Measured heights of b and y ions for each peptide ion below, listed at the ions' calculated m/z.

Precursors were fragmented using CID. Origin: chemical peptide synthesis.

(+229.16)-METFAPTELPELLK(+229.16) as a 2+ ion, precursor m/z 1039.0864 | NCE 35
1268.766 | 100 = y9
809.406 | 90 = b5
828.539 | 67 = y5
738.369 | 58 = b4
1249.634 | 33 = b9
1339.803 | 27 = y10
591.301 | 26 = b3
1136.550 | 26 = b8
490.253 | 24 = b2
941.623 | 24 = y6
602.444 | 15 = y3
376.276 | 14 = y1
489.360 | 11 = y2
1588.813 | 11 = b12
1486.872 | 9 = y11
361.211 | 8 = b1
1587.920 | 8 = y12
1701.897 | 7 = b13
1007.507 | 6 = b7
1475.729 | 6 = b11
1070.666 | 5 = y7
1171.714 | 5 = y8
1716.962 | 4 = y13
731.486 | 2 = y4
906.459 | 2 = b6

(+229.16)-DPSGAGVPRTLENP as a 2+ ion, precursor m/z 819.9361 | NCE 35
762.404 | 100 = b13^2
1294.675 | 94 = y13
705.383 | 62 = b12^2
345.197 | 60 = b1
714.362 | 21 = b6
1197.622 | 11 = y12
982.532 | 9 = y9
826.442 | 8 = y7
640.862 | 7 = b11^2
657.341 | 6 = b5
533.796 | 5 = b9^2
729.389 | 5 = y6
1110.590 | 5 = y11
1409.759 | 5 = b12
586.303 | 3 = b4
1053.569 | 3 = y10
1066.584 | 3 = b9
529.282 | 2 = b3
584.320 | 2 = b10^2
813.430 | 2 = b7
925.510 | 2 = y8
442.250 | 1 = b2
647.841 | 1 = y13^2

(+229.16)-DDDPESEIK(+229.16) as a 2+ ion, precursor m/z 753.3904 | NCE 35
575.251 | 100 = b3
931.530 | 96 = y6
460.224 | 19 = b2
1046.557 | 12 = y7
705.434 | 11 = y4
376.276 | 9 = y1
489.360 | 9 = y2
1017.421 | 6 = b7
345.197 | 5 = b1
801.346 | 5 = b5
1130.505 | 4 = b8
1161.584 | 4 = y8
618.402 | 2 = y3
834.477 | 2 = y5
672.304 | 1 = b4

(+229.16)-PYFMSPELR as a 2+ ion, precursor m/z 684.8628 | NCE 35
1081.523 | 100 = b7
288.203 | 60 = y2
855.427 | 40 = b5
768.395 | 24 = b4
637.355 | 21 = b3
879.439 | 17 = y7
490.286 | 14 = b2
1194.607 | 14 = b8
601.330 | 13 = y5
732.371 | 13 = y6
514.298 | 10 = y4
1042.503 | 9 = y8
952.480 | 1 = b6

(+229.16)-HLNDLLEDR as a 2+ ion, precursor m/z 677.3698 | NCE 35
645.357 | 100 = y5
709.383 | 78 = b4
1179.621 | 34 = b8
1064.594 | 30 = b7
290.146 | 25 = y2
987.511 | 23 = y8
367.229 | 15 = b1
822.467 | 15 = b5
874.427 | 15 = y7
935.551 | 11 = b6
355.195 | 9 = b4^2
480.313 | 9 = b2
594.356 | 7 = b3
760.384 | 6 = y6
590.314 | 5 = b8^2
532.273 | 4 = y4
411.737 | 3 = b5^2
532.801 | 3 = b7^2
419.188 | 2 = y3
468.279 | 2 = b6^2
323.182 | 1 = y5^2

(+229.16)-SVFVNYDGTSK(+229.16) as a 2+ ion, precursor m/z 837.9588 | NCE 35
621.377 | 100 = y4
1054.541 | 76 = b7
1013.510 | 39 = y7
563.339 | 36 = b3
662.407 | 31 = b4
416.271 | 22 = b2
736.404 | 22 = y5
776.450 | 21 = b5
1112.578 | 21 = y8
1259.647 | 21 = y9
564.355 | 17 = y3
899.467 | 16 = y6
317.202 | 12 = b1
939.514 | 12 = b6
463.308 | 9 = y2
376.276 | 8 = y1
1358.715 | 6 = y10
1212.610 | 4 = b9
1111.562 | 3 = b8
1299.642 | 3 = b10
679.861 | 2 = y10^2

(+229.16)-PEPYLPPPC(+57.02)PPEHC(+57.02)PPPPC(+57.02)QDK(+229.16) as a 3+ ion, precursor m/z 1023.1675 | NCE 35
1167.603 | 100 = y8
950.950 | 97 = b14^2
829.466 | 54 = b5
894.424 | 52 = y13^2
1120.624 | 41 = b8
973.497 | 33 = y6
870.935 | 28 = b13^2
1280.655 | 24 = b9
1306.619 | 23 = y20^2
1346.613 | 22 = b21^2
584.305 | 20 = y8^2
1070.550 | 20 = y7
1071.492 | 16 = y16^2
974.439 | 15 = y14^2
376.276 | 13 = y1
456.266 | 13 = b2
487.252 | 10 = y6^2
999.476 | 10 = b15^2
1327.634 | 10 = y9
716.382 | 9 = b4
876.445 | 9 = y5
926.518 | 6 = b6
535.779 | 5 = y7^2
664.320 | 5 = y9^2
845.898 | 5 = y12^2
1603.803 | 5 = b12
732.850 | 3 = y10^2
1176.560 | 3 = y18^2
1464.693 | 3 = y10
1900.892 | 3 = b14
438.726 | 2 = y5^2
619.361 | 2 = y3
779.392 | 2 = y4
1048.003 | 2 = b16^2
390.200 | 1 = y4^2
491.303 | 1 = y2
553.318 | 1 = b3
797.371 | 1 = y11^2
1377.707 | 1 = b10
1690.788 | 1 = y12
1740.862 | 1 = b13
1787.841 | 1 = y13

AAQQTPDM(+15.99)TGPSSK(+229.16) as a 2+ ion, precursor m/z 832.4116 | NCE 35
1164.577 | 100 = y9
500.246 | 26 = b5
761.374 | 24 = y12^2
805.462 | 20 = y6
1265.625 | 20 = y10
704.414 | 19 = y5
697.345 | 16 = y11^2
633.316 | 13 = y10^2
582.792 | 9 = y9^2
647.393 | 9 = y4
952.497 | 9 = y7
960.409 | 9 = b9
376.276 | 7 = y1
399.199 | 6 = b4
712.326 | 4 = b7
1288.547 | 4 = b13
463.308 | 3 = y2
550.340 | 3 = y3
859.361 | 3 = b8
1017.431 | 3 = b10
271.140 | 1 = b3

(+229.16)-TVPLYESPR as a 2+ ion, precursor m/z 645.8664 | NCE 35
861.446 | 100 = y7
932.529 | 57 = b6
430.286 | 49 = b2
359.204 | 41 = y3
331.218 | 34 = b1
1019.561 | 24 = b7
960.515 | 22 = y8
803.486 | 17 = b5
431.227 | 9 = y7^2
272.172 | 5 = y2
488.246 | 4 = y4
1116.614 | 4 = b8
640.423 | 3 = b4
764.394 | 3 = y6
527.339 | 2 = b3
651.310 | 2 = y5

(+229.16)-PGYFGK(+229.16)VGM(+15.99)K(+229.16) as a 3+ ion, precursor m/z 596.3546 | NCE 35
604.366 | 100 = b7^2
554.831 | 84 = b6^2
547.308 | 69 = b3
580.333 | 50 = y3
376.276 | 42 = y1
620.878 | 41 = y7^2
694.376 | 31 = b4
730.920 | 29 = y9^2
706.394 | 27 = b9^2
632.876 | 26 = b8^2
702.410 | 22 = y8^2
523.311 | 20 = y2
679.401 | 17 = y4
384.244 | 14 = b2
751.398 | 10 = b5
518.833 | 9 = y5^2
188.642 | 7 = y1^2
1036.659 | 6 = y5
1108.656 | 2 = b6
1411.781 | 2 = b9
327.223 | 1 = b1
1093.680 | 1 = y6
1207.724 | 1 = b7
1264.745 | 1 = b8

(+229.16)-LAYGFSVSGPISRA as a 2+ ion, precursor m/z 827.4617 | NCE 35
782.938 | 100 = b13^2
634.376 | 8 = b4
781.445 | 7 = b5
786.447 | 7 = y8
343.254 | 6 = b1
414.291 | 6 = b2
1240.632 | 6 = y12
1311.669 | 6 = y13
543.325 | 5 = y5
577.355 | 5 = b3
868.477 | 5 = b6
873.479 | 5 = y9
1111.599 | 5 = b9
446.272 | 4 = y4
510.777 | 4 = y10^2
687.378 | 4 = y7
1020.547 | 4 = y10
1077.569 | 4 = y11
600.346 | 3 = y6
656.338 | 3 = y13^2
1054.577 | 3 = b8
1208.651 | 3 = b10
344.193 | 2 = y7^2
620.820 | 2 = y12^2
1408.767 | 2 = b12
539.288 | 1 = y11^2
967.545 | 1 = b7

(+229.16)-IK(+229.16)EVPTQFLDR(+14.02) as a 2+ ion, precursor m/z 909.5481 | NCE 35
815.484 | 100 = b10^2
1629.962 | 98 = b10
829.555 | 89 = b3
928.623 | 71 = b4
701.429 | 60 = b8^2
890.473 | 57 = y7
989.541 | 49 = y8
627.895 | 42 = b7^2
700.512 | 32 = b2
738.425 | 31 = y10^2
757.971 | 28 = b9^2
1475.842 | 28 = y10
1118.584 | 24 = y9
1254.782 | 13 = b7
1401.851 | 12 = b8
343.254 | 10 = b1
564.314 | 9 = y4
1126.724 | 8 = b6
692.373 | 7 = y5
793.420 | 6 = y6
1514.935 | 5 = b9
304.162 | 2 = y2
417.246 | 2 = y3
513.342 | 2 = b5^2
559.796 | 2 = y9^2
1025.676 | 2 = b5

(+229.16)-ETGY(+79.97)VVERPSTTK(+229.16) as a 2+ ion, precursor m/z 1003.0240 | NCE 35
918.557 | 100 = y6
762.456 | 96 = y5
1243.592 | 62 = b8
1087.491 | 58 = b7
823.921 | 54 = y12^2
958.448 | 26 = b6
1146.668 | 25 = y8
744.887 | 23 = y10^2
1047.600 | 22 = y7
859.380 | 19 = b5
1245.736 | 17 = y9
1646.835 | 17 = y12
359.213 | 16 = b1
376.276 | 16 = y1
760.312 | 16 = b4
477.323 | 15 = y2
460.260 | 11 = b2
578.371 | 10 = y3
665.403 | 9 = y4
815.390 | 9 = b12^2
1545.788 | 8 = y11
517.282 | 7 = b3
773.397 | 7 = y11^2
1629.772 | 5 = b12
459.782 | 4 = y6^2
1488.766 | 4 = y10
764.866 | 3 = b11^2
622.300 | 2 = b8^2
714.342 | 2 = b10^2
1427.677 | 2 = b10
1528.725 | 2 = b11
623.372 | 1 = y9^2